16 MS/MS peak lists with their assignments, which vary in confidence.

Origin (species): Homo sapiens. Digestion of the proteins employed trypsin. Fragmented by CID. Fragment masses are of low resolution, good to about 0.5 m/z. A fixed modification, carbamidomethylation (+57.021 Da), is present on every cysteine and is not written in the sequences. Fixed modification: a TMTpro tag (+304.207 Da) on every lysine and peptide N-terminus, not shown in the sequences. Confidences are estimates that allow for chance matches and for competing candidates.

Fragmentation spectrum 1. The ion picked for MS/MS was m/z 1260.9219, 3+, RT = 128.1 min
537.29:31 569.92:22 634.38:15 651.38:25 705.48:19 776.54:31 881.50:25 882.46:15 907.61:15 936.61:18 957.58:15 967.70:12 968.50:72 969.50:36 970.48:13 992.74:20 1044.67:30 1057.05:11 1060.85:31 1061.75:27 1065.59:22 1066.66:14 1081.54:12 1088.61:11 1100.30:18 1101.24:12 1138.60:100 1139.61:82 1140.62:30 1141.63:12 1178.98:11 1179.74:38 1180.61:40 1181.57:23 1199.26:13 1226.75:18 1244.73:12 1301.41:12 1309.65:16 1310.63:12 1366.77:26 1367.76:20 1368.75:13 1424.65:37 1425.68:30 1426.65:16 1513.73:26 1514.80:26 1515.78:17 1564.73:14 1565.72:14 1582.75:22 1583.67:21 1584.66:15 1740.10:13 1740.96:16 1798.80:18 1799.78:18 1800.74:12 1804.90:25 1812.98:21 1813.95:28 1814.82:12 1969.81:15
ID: LSEAACEDEDSASEGLGELFLDGLSTENPHGAR
Confidence: very high, 99%
Peak identities:
ion	m/z
y(5)	537.29
y(11)(2+)	569.92
b(3)	634.38
y(6)	651.38
b(4)	705.48
b(5)	776.54
y(8)	881.50
y(8) 13C	882.46
b(6)	936.61
y(9)	968.50
y(9) 13C	969.50
b(7)	1065.59
b(7) 13C	1066.66
y(10)	1081.54
y(21)(2+)	1100.30
y(11)	1138.60
y(11) 13C	1139.61
y(23)(2+)	1178.98
b(8)	1180.61
b(8) 13C	1181.57
b(20)-18(2+)	1199.26
y(25)(2+)	1301.41
b(9)	1309.65
b(9) 13C	1310.63
y(13)	1366.77
y(13) 13C	1367.76
b(10)	1424.65
b(10) 13C	1425.68
y(14)	1513.73
y(14) 13C	1514.80
b(12)-18	1564.73
b(12)	1582.75
b(12) 13C	1583.67
b(30)(2+)	1740.10
b(14)	1798.80
b(14) 13C	1799.78
y(17)	1812.98
y(17) 13C	1813.95

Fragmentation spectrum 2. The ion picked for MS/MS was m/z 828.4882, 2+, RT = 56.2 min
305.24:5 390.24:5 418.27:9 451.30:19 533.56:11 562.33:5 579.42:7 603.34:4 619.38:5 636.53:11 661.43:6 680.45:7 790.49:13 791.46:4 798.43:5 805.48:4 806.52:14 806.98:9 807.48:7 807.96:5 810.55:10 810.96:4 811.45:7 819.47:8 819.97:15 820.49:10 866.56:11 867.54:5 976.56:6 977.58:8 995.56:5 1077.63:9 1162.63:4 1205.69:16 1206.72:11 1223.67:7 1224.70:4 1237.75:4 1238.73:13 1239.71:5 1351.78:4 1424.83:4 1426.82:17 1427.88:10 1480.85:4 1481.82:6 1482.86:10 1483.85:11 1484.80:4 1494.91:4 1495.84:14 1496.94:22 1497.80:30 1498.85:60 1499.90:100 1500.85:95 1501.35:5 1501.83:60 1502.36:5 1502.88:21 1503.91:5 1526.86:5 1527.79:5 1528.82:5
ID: ISREWTQK
Confidence: very high, 99%
Peak identities:
ion	m/z
a(1)	390.24
b(1)	418.27
y(1)	451.30
y(2)-17	562.33
y(2)	579.42
b(7)(2+)	603.34
b(3)	661.43
y(3)	680.45
b(4)	790.49
b(4) 13C	791.46
prec-18(2+)	819.47
y(4)	866.56
y(4) 13C	867.54
b(5)	976.56
y(5)-18	977.58
y(5)	995.56
b(6)	1077.63
b(7)	1205.69
b(7) 13C	1206.72
y(7)	1238.73
y(7) 13C	1239.71

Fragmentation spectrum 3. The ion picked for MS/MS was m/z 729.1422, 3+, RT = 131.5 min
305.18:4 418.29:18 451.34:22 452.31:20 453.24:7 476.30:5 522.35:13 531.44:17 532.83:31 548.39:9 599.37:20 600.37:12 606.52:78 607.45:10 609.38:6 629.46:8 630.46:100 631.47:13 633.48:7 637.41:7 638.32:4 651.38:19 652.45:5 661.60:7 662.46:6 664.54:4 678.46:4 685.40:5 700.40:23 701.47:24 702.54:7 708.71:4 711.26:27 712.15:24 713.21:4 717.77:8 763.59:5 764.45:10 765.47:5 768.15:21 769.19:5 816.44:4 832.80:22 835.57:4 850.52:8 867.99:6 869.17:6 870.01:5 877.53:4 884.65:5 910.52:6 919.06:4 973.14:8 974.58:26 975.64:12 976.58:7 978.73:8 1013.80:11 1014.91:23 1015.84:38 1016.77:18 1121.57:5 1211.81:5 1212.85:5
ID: IKTLFPLIEAK
Confidence: very high, 99%
Peak identities:
ion	m/z
b(1)	418.29
y(1)	451.34
b(3)(2+)	476.30
y(2)	522.35
b(4)(2+)	532.83
b(5)(2+)	606.52
y(3)	651.38
y(3) 13C	652.45
y(4)	764.45
y(4) 13C	765.47
b(8)(2+)	768.15
b(9)(2+)	832.80
b(2)	850.52
b(10)(2+)	867.99
y(5)	877.53
y(10)(2+)	884.65
y(6)	974.58
y(6) 13C	975.64
y(7)	1121.57
b(5)	1211.81
b(5) 13C	1212.85

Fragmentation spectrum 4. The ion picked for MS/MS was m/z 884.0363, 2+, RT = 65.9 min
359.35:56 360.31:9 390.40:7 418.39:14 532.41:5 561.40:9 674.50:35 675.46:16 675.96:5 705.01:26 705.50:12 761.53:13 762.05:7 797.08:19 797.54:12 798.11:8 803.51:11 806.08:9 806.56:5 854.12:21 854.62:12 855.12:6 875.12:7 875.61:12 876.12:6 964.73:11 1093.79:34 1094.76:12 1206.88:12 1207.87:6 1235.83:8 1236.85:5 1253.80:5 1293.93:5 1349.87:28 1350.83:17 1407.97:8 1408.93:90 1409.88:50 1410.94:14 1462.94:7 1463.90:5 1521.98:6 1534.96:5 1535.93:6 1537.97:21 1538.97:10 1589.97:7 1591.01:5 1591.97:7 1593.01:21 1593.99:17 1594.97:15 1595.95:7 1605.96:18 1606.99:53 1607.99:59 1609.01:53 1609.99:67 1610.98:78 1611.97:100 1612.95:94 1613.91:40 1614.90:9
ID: INKELSDLAR
Confidence: very high, 99%
Peak identities:
ion	m/z
y(3)	359.35
y(3) 13C	360.31
a(1)	390.40
b(1)	418.39
b(2)	532.41
y(5)	561.40
y(6)	674.50
y(6) 13C	675.46
b(7)(2+)	705.01
b(8)(2+)	761.53
b(9)(2+)	797.08
y(7)	803.51
prec-18(2+)	875.12
b(3)	964.73
b(4)	1093.79
b(4) 13C	1094.76
b(5)	1206.88
b(5) 13C	1207.87
y(8)	1235.83
y(8) 13C	1236.85
b(6)	1293.93
y(9)	1349.87
y(9) 13C	1350.83
b(7)	1408.93
b(7) 13C	1409.88
b(8)	1521.98
b(9)	1593.01
b(9) 13C	1593.99

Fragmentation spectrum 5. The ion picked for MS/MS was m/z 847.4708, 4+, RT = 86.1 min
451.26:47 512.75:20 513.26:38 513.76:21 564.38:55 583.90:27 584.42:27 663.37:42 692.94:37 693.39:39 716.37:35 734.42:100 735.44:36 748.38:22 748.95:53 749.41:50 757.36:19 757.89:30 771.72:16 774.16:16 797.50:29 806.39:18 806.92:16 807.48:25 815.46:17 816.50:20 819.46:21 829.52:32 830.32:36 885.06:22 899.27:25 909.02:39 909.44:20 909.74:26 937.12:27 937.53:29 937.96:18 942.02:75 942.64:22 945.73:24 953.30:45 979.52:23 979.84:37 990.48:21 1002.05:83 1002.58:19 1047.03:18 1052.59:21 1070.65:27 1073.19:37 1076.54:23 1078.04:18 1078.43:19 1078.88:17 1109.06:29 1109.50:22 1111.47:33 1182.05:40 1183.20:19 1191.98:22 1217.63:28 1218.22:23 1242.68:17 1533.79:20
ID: ILNNGHAFNVEFDDSQDKAVLK
Confidence: very high, 99%
Peak identities:
ion	m/z
y(1)	451.26
b(7)(2+)	512.75
y(2)	564.38
y(5)(2+)	583.90
y(3)	663.37
b(10)(2+)	692.94
y(4)-18	716.37
y(4)	734.42
y(4) 13C	735.44
b(11)-18(2+)	748.38
b(11)(2+)	757.89
b(5)	816.50
b(18)(3+)	885.06
b(20)(3+)	942.02
b(21)(3+)	979.84
y(21)(3+)	990.48
y(12)(2+)	1002.05
y(14)(2+)	1109.06
b(17)(2+)	1111.47
y(15)(2+)	1182.05
y(16)(2+)	1217.63

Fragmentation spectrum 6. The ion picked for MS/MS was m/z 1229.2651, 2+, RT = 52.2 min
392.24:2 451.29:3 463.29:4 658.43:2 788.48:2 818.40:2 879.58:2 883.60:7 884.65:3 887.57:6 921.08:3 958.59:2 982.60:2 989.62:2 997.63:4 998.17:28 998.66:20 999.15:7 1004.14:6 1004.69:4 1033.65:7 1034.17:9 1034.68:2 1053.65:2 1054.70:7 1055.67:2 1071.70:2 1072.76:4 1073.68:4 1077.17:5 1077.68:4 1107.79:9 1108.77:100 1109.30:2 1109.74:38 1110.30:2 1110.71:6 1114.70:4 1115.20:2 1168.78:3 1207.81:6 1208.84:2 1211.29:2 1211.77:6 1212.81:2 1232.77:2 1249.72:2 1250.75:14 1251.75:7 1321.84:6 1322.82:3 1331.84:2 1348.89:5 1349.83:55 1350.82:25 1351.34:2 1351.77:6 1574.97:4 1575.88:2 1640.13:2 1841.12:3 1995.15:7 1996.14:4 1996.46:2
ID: SAPGGGSKVPQKK
Confidence: very high, 99%
Peak identities:
ion	m/z
b(1)	392.24
y(1)	451.29
b(2)	463.29
b(7)	818.40
y(2)	883.60
y(2) 13C	884.65
y(9)(2+)	921.08
y(11)(2+)	998.17
b(12)(2+)	1004.14
y(12)(2+)	1033.65
y(4)	1108.77
y(5)	1207.81
y(5) 13C	1208.84
b(8)-18	1232.77
b(8)	1250.75
b(8) 13C	1251.75
a(9)	1321.84
b(9)-18	1331.84
b(9)	1349.83
b(9) 13C	1350.82
b(11)	1574.97
b(11) 13C	1575.88
y(9)	1841.12
y(11)	1995.15
y(11) 13C	1996.14

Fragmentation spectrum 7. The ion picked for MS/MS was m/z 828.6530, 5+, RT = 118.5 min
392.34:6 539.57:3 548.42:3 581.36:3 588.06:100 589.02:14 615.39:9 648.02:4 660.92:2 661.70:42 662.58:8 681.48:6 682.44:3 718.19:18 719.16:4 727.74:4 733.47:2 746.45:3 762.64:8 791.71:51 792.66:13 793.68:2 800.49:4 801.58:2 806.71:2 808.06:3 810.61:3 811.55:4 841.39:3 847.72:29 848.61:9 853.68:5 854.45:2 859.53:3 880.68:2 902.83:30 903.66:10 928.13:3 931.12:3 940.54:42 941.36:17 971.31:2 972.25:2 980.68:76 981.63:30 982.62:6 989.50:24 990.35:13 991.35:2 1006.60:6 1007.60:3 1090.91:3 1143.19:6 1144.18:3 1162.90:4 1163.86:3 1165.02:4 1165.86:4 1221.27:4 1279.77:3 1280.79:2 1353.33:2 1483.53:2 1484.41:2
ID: DCGCKPCICTVPEVSSVFIFPPKPK
Confidence: very high, 99%
Peak identities:
ion	m/z
a(1)	392.34
y(2)	548.42
y(5)(2+)	588.06
b(5)(2+)	615.39
y(6)(2+)	661.70
y(7)(2+)	718.19
y(8)(2+)	791.71
b(8)(2+)	800.49
y(17)(3+)	847.72
y(11)(2+)	928.13
b(10)(2+)	931.12
y(3)	980.68
y(3) 13C	981.63
y(14)(2+)	1090.91
b(14)(2+)	1143.19
b(17)(2+)	1279.77
b(18)(2+)	1353.33
b(20)(2+)	1483.53

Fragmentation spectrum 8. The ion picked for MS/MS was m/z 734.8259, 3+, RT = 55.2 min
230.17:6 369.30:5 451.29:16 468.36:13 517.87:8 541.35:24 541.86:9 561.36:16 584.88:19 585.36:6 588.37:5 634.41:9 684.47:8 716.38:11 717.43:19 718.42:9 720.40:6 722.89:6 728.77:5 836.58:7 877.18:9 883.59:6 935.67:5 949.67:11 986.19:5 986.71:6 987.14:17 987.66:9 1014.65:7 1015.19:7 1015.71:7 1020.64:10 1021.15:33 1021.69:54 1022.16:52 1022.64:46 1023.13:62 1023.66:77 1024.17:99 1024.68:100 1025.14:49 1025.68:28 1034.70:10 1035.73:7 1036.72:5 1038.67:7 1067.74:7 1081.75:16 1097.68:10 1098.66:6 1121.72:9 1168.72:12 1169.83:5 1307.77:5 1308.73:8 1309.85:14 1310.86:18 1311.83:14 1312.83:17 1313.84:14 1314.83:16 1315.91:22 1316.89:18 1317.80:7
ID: KVVVSPTKK
Confidence: high, 90%
Peak identities:
ion	m/z
b(1)(2+)	369.30
y(1)	451.29
b(3)(2+)	468.36
b(4)(2+)	517.87
y(4)(2+)	541.35
b(5)(2+)	561.36
y(5)(2+) or b(8)(3+)	584.88
y(6)(2+)	634.41
b(2)	836.58
y(2)	883.59
b(3)	935.67
b(4)	1034.70
b(4) 13C	1035.73
y(4)	1081.75
b(5)	1121.72
y(5)	1168.72
y(5) 13C	1169.83

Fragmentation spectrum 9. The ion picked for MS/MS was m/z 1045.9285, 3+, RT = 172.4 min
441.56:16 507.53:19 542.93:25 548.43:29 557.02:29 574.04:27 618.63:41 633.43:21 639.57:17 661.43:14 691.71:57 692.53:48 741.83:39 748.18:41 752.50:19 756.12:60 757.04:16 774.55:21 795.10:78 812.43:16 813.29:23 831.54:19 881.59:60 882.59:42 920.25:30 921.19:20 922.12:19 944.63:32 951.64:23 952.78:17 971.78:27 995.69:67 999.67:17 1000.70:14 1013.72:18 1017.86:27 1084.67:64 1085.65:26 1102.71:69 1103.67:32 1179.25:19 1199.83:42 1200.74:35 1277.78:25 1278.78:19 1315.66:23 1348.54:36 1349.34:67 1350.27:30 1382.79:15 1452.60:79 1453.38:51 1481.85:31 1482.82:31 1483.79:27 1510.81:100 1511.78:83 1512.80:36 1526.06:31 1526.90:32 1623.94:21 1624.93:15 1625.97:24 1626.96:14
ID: VQELGLSAPLTVLPTITCGHTIEILR
Confidence: high, 90%
Peak identities:
ion	m/z
y(7)(2+)	441.56
a(3)	633.43
b(3)	661.43
y(13)(2+)	756.12
b(4)	774.55
y(14)(2+)	812.43
b(5)	831.54
y(7)	881.59
y(7) 13C	882.59
b(6)	944.63
b(7)-18	1013.72
y(18)(2+)	1017.86
b(8)-18	1084.67
b(8)-18 13C	1085.65
b(8)	1102.71
b(8) 13C	1103.67
b(9) or y(10)	1199.83
y(13)	1510.81
y(13) 13C	1511.78
y(14)	1623.94
y(14) 13C	1624.93
b(13)	1625.97
b(13) 13C	1626.96

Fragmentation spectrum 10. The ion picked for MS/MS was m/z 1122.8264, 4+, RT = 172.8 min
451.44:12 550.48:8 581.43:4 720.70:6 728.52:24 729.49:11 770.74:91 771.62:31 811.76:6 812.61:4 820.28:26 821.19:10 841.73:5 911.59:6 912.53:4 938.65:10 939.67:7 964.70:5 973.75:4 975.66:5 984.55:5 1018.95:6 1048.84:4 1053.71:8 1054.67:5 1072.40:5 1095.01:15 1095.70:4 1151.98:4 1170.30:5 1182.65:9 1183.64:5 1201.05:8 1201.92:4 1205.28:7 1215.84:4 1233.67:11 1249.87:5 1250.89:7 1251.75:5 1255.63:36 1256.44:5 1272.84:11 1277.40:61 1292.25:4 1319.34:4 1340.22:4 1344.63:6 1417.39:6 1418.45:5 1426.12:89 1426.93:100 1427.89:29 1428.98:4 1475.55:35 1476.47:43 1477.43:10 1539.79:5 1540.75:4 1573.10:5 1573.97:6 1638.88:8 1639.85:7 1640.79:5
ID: EFFPLDESGNVVPSDTNILDTWAAMEELVDEGLVK
Confidence: high, 90%
Peak identities:
ion	m/z
y(1)	451.44
y(2)	550.48
b(2)	581.43
y(4)	720.70
b(3)	728.52
b(3) 13C	729.49
b(11)(2+)	770.74
b(12)(2+)	820.28
b(5)	938.65
b(5) 13C	939.67
y(6)	964.70
b(6)	1053.71
b(6) 13C	1054.67
b(7)	1182.65
b(7) 13C	1183.64
y(23)(2+)	1426.12
b(23)(2+)	1426.93
y(24)(2+)	1475.55
b(11)	1539.79
b(11) 13C	1540.75
b(12)	1638.88
b(12) 13C	1639.85

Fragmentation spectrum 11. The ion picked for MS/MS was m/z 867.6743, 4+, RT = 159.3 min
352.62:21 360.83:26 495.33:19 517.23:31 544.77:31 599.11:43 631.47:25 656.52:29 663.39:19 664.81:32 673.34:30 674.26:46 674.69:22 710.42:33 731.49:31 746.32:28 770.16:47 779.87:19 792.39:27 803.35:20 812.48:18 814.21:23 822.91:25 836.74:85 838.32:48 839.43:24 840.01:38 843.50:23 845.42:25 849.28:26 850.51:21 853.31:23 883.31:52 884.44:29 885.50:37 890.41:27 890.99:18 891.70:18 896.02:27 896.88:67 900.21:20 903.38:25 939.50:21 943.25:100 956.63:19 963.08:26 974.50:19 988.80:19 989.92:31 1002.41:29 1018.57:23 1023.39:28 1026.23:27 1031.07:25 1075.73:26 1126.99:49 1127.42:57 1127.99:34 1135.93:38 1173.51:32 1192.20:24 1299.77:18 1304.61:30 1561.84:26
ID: LPESENLQEFWDNLIGGVDMVTDDDRR
Confidence: high, 90%
Peak identities:
ion	m/z
b(4)	731.49
y(15)(2+)	838.32
y(16)(2+)	896.02
b(6)-18	956.63
b(6)	974.50
y(17)(2+)	988.80
y(19)(2+)	1127.42
b(18)(2+)	1173.51
y(22)(2+)	1304.61
y(14)	1561.84

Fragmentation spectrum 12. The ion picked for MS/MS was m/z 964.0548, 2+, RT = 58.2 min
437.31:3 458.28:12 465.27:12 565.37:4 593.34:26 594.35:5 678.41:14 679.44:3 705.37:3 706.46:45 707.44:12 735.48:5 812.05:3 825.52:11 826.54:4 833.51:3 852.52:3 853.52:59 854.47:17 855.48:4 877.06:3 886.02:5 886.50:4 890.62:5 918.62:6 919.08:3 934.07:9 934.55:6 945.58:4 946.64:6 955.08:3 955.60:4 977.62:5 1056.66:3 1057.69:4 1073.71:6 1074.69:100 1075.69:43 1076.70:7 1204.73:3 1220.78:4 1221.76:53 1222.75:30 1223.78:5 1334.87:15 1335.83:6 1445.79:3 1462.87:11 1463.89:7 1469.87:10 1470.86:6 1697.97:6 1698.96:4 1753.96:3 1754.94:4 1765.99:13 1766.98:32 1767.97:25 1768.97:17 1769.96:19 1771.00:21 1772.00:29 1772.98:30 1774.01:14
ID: CQIFPSKPVSR
Confidence: very high, 99%
Peak identities:
ion	m/z
a(1)	437.31
y(4)	458.28
b(1)	465.27
a(2)	565.37
b(2)	593.34
b(2) 13C	594.35
a(3)	678.41
b(3)	706.46
b(3) 13C	707.44
b(7)(2+)	735.48
a(4)	825.52
b(9)(2+)	833.51
b(4)	853.52
b(4) 13C	854.47
b(10)(2+)	877.06
y(5)	890.62
prec-18(2+)	955.08
y(6)	977.62
y(7)-18	1056.66
y(7)-17	1057.69
y(7)	1074.69
y(7) 13C	1075.69
y(8)-17	1204.73
y(8)	1221.76
y(8) 13C	1222.75
y(9)	1334.87
y(9) 13C	1335.83
y(10)-17	1445.79
y(10)	1462.87
y(10) 13C	1463.89
b(7)	1469.87
b(7) 13C	1470.86

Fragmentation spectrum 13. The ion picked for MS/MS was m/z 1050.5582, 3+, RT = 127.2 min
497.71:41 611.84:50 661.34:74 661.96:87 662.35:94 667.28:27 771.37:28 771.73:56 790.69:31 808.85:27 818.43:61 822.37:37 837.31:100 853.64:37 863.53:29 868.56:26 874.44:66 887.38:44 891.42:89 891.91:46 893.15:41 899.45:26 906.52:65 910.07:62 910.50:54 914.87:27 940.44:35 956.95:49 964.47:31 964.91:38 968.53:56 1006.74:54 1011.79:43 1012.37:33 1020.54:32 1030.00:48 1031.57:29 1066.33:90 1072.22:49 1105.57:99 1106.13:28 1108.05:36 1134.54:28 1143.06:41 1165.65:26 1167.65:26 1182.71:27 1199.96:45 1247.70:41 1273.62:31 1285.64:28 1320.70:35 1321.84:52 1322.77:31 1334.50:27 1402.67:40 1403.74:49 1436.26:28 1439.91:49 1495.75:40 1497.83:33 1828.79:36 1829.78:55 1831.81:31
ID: EKQPMVPESLADYITAAYVEMR
Confidence: high, 90%
Peak identities:
ion	m/z
b(3)(2+)	497.71
b(5)(2+)	611.84
b(6)(2+)	661.34
b(10)(2+)	874.44
b(11)(2+)	910.07
y(16)(2+)	914.87
y(8)	940.44
y(17)(2+)	964.91
y(18)(2+)	1030.00
b(14)(2+)	1105.57
b(16)-18(2+)	1182.71
b(6)	1321.84
b(6) 13C	1322.77
y(12)	1402.67
y(16)	1828.79

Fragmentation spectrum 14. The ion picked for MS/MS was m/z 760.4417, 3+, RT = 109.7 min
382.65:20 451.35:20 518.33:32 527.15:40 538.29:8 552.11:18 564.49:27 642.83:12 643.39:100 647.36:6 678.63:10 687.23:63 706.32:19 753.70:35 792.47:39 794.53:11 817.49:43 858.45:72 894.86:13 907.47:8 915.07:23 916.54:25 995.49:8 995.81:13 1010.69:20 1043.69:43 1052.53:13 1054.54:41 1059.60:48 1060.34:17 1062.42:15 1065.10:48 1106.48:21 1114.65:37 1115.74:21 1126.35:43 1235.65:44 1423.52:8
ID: not identified

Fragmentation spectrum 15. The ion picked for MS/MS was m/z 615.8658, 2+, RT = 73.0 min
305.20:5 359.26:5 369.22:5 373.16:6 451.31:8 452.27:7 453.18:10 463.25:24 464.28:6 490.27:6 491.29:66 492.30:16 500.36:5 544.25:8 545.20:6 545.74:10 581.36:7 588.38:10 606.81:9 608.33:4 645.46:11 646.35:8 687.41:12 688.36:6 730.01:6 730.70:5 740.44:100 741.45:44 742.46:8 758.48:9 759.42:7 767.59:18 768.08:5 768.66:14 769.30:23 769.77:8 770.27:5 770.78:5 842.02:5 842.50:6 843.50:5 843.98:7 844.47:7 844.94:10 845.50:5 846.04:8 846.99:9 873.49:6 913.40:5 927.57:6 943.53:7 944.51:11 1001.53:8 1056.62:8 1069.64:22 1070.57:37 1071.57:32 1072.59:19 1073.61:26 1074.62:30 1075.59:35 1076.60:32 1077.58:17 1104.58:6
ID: WPVAGQIR
Confidence: moderate, 75%
Peak identities:
ion	m/z
a(1)	463.25
b(1)	491.29
b(1) 13C	492.30
y(5)	544.25
b(2)	588.38
prec-18(2+)	606.81
b(3)	687.41
b(3) 13C	688.36
y(7)	740.44
y(7) 13C	741.45
b(4)	758.48
b(6)	943.53
b(7)	1056.62

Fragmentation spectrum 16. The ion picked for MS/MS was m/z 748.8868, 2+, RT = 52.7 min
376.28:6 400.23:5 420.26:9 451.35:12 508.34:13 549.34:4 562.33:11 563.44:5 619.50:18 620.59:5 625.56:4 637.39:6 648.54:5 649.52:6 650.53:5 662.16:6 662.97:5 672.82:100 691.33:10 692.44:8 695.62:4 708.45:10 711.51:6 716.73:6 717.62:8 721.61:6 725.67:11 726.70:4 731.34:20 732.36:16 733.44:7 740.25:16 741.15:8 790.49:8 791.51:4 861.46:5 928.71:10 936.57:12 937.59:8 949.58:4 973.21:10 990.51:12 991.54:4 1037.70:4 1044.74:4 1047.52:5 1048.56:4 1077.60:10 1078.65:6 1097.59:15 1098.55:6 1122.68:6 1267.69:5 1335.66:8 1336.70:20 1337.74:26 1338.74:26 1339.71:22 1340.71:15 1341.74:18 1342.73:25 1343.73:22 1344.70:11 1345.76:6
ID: DETNYGIPQR
Confidence: low, 50%
Peak identities:
ion	m/z
y(3)	400.23
b(1)	420.26
b(2)	549.34
y(9)	1077.60
y(9) 13C	1078.65
b(7)	1097.59
b(7) 13C	1098.55